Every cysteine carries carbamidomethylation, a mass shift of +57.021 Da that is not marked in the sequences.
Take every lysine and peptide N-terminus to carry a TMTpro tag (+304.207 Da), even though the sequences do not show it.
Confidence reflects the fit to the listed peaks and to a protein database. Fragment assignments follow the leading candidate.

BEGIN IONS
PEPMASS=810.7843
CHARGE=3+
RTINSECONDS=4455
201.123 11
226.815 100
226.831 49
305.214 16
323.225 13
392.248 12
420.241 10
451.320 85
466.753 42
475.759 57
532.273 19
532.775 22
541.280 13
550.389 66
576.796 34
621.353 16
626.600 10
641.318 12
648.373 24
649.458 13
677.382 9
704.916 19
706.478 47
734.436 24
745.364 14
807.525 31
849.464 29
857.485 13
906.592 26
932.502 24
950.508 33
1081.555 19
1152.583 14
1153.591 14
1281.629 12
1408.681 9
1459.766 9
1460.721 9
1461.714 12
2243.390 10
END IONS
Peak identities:
y1 451.32
y2 550.39
y3 649.46
y4 706.48
y5 807.53
y6 906.59
b1 392.25
b3 621.35
b4 734.44
b5 849.46
b6 950.51
b7 1081.56
b8 1152.58
b9 1281.63
b6-H2O 932.50
int. VT 201.12
whole tag 305.21
b8 13C 1153.59
Sequences that fit:
1. SQTLDTMAEGSVVTGVVK 99%
Mods: only the fixed ones
Bond coverage: 14 of 17
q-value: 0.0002
Precursor neutral mass: 2429.331 Da

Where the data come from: The sample analysed here came from Bdellovibrio bacteriovorus HD100. Digest: trypsin. Analysis was carried out on Orbitrap Fusion Lumos.